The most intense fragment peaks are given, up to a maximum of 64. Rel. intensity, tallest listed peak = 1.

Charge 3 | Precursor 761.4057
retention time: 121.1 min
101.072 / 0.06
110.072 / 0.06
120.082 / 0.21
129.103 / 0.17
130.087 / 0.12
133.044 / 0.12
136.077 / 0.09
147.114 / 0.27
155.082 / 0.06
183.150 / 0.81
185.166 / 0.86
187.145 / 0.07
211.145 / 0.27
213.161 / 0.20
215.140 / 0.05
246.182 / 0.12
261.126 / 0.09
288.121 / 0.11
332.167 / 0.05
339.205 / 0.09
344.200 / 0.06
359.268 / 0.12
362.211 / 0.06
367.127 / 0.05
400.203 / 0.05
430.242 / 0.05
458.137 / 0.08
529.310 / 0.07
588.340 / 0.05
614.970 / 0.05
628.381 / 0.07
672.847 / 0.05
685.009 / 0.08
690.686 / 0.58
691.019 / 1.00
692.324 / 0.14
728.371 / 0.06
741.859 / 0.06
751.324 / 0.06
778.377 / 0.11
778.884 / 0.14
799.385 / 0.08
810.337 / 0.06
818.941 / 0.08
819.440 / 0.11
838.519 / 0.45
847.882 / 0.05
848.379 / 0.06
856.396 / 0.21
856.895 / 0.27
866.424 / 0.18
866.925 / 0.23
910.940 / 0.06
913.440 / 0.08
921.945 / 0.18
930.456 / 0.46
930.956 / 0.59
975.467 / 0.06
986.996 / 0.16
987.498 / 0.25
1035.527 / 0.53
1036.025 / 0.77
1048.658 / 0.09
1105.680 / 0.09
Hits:
* VIPIQC(+57.02)NIRNEEEVNN(+0.98)LVK: 60%
* VIPIQC(+57.02)NIRNEEEVN(+0.98)NLVK: 35%
Species: Homo sapiens; Measured neutral mass: 2281.195 Da
Peaks accounted for (best match):
101.072 / 0.06 (imm Q)
110.072 / 0.06 (unassigned)
120.082 / 0.21 (unassigned)
129.103 / 0.17 (y1-18)
130.087 / 0.12 (y1-17)
133.044 / 0.12 (imm C(cam))
136.077 / 0.09 (unassigned)
147.114 / 0.27 (y1)
155.082 / 0.06 (unassigned)
183.150 / 0.81 (unassigned)
185.166 / 0.86 (a2)
187.145 / 0.07 (unassigned)
211.145 / 0.27 (unassigned)
213.161 / 0.20 (b2)
215.140 / 0.05 (unassigned)
246.182 / 0.12 (y2)
261.126 / 0.09 (unassigned)
288.121 / 0.11 (unassigned)
332.167 / 0.05 (unassigned)
339.205 / 0.09 (int. PIQ)
344.200 / 0.06 (unassigned)
359.268 / 0.12 (y3)
362.211 / 0.06 (unassigned)
367.127 / 0.05 (unassigned)
400.203 / 0.05 (unassigned)
430.242 / 0.05 (unassigned)
458.137 / 0.08 (unassigned)
529.310 / 0.07 (unassigned)
588.340 / 0.05 (y5)
614.970 / 0.05 (unassigned)
628.381 / 0.07 (unassigned)
672.847 / 0.05 (y11(2+))
685.009 / 0.08 (unassigned)
690.686 / 0.58 (y17(3+))
691.019 / 1.00 (y17(3+) M+1)
692.324 / 0.14 (unassigned)
728.371 / 0.06 (unassigned)
741.859 / 0.06 (unassigned)
751.324 / 0.06 (unassigned)
778.377 / 0.11 (unassigned)
778.884 / 0.14 (unassigned)
799.385 / 0.08 (unassigned)
810.337 / 0.06 (unassigned)
818.941 / 0.08 (unassigned)
819.440 / 0.11 (unassigned)
838.519 / 0.45 (unassigned)
847.882 / 0.05 (unassigned)
848.379 / 0.06 (unassigned)
856.396 / 0.21 (unassigned)
856.895 / 0.27 (unassigned)
866.424 / 0.18 (y14(2+))
866.925 / 0.23 (y14(2+) M+1)
910.940 / 0.06 (unassigned)
913.440 / 0.08 (unassigned)
921.945 / 0.18 (y15-17(2+))
930.456 / 0.46 (y15(2+))
930.956 / 0.59 (y15(2+) M+1)
975.467 / 0.06 (unassigned)
986.996 / 0.16 (y16(2+))
987.498 / 0.25 (y16(2+) M+1)
1035.527 / 0.53 (y17(2+))
1036.025 / 0.77 (y17(2+) M+1)
1048.658 / 0.09 (unassigned)
1105.680 / 0.09 (unassigned)

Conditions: The sample was obtained from Homo sapiens. Recorded for this sample: method: Q Exactive, LC-MS/MS. The digest was prepared with trypsin. MS/MS fragmentation: HCD.